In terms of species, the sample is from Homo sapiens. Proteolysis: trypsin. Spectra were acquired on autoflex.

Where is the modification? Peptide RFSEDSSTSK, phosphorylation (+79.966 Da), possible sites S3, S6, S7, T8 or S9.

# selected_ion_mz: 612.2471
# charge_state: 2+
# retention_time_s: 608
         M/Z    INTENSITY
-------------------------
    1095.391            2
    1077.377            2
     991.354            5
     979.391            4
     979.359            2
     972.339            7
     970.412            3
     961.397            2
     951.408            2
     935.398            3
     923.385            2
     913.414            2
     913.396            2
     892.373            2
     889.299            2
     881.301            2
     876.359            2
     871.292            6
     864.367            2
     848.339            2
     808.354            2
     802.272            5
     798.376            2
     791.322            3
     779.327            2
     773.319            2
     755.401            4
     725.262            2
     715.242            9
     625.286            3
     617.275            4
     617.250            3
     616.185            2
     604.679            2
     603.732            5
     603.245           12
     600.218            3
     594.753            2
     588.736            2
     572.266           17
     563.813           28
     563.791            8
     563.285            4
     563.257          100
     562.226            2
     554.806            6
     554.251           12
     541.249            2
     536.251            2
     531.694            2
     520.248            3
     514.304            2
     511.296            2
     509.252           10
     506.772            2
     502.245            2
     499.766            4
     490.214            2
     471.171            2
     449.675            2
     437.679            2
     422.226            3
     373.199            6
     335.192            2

It is S3, and not S6, that fits y5 at 509.252, b4 at 600.218 and b5 at 715.242. S3, not S7, is consistent with y5 at 509.252, b5 at 715.242 and b6 at 802.272. S3, not T8, is consistent with y5 at 509.252, b5 at 715.242 and b6 at 802.272. The site is S3: RFS(+79.97)EDSSTSK.

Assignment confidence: near certain
Marked peaks: 335.192 -> y3 +TSK; 422.226 -> y4 +S; 509.252 -> y5 +S; 471.171 -> b3 +RFS(+79.97); 600.218 -> b4 +E; 715.242 -> b5 +D; 802.272 -> b6 +S; 889.299 -> b7 +S; 1077.377 -> b9 +TS; 373.199 -> b3-H3PO4; 502.245 -> b4-H3PO4; 617.275 -> b5-H3PO4; 791.322 -> b7-H3PO4; 871.292 -> b7-H2O; 892.373 -> b8-H3PO4; 972.339 -> b8-H2O; 979.391 -> b9-H3PO4; 490.214 -> b9-H3PO4²⁺; 563.257 -> p-H3PO4²⁺; 603.245 -> p-H2O²⁺; 603.732 -> p-NH3²⁺